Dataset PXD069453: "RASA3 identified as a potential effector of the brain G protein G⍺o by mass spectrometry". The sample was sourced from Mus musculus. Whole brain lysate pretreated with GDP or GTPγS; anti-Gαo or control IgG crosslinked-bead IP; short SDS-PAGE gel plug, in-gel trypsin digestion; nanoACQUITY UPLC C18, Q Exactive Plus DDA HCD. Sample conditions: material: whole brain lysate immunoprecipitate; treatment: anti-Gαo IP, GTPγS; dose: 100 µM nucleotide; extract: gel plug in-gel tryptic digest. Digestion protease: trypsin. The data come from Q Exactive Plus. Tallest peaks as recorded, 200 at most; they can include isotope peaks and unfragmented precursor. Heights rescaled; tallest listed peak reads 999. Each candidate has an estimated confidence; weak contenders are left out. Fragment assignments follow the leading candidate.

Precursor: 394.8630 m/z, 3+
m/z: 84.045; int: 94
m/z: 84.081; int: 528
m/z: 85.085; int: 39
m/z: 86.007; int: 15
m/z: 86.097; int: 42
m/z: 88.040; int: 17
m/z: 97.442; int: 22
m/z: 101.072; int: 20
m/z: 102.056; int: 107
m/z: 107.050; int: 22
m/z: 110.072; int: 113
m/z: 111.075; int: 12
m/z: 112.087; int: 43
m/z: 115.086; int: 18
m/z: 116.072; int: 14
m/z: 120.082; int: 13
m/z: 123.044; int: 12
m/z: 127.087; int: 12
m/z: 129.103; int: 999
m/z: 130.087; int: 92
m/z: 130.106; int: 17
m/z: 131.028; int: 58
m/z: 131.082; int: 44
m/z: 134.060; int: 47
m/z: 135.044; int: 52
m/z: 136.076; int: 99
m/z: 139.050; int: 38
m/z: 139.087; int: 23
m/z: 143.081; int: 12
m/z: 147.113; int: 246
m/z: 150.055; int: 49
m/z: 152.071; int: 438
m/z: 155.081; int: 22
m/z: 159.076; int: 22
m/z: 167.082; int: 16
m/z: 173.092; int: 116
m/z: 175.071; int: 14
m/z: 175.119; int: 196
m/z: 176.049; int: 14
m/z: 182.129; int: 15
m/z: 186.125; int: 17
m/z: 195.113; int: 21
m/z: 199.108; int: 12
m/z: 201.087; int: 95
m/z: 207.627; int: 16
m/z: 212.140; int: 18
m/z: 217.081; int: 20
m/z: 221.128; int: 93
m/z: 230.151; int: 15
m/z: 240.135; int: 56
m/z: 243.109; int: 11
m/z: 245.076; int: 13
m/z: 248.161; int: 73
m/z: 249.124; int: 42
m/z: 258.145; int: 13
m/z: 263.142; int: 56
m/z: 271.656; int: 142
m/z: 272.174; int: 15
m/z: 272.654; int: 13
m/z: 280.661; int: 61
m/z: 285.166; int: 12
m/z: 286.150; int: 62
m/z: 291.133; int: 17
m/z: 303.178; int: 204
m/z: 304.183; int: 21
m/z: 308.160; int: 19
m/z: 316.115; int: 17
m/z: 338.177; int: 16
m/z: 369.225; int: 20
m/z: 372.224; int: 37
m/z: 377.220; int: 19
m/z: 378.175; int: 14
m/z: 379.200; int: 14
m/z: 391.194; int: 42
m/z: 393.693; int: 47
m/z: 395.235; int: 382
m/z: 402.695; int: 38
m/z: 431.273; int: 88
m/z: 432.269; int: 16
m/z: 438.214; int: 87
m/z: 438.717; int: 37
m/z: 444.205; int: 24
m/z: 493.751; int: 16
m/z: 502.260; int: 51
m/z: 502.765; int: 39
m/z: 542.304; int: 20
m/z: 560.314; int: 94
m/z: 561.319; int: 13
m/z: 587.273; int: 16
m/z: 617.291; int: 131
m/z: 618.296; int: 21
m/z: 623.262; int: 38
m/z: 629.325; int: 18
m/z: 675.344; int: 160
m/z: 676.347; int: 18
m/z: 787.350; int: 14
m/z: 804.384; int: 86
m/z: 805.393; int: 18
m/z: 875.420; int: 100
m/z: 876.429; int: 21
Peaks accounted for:
- immonium K-NH3, 84.081
- y1, 175.119
- y6, 675.344
- immonium E, 102.056
- immonium Y, 136.076
- immonium E-H2O, 84.045
- y7, 804.384
- immonium R-NH3, 112.087
- immonium L/I, 86.097
- immonium K-NH3 isotope, 85.085
- y7++, 402.695
- immonium Q, 101.072
- y6 isotope, 676.347
- y7 isotope, 805.393
- immonium D, 88.040
- y6++, 338.177
- b3, 379.200
- y7-NH3, 787.350
Putative peptide: KYSEQGDSLR
Posterior probability: 0.75
Runners-up: anything else - 0.25
Observed mass: 1181.567 Da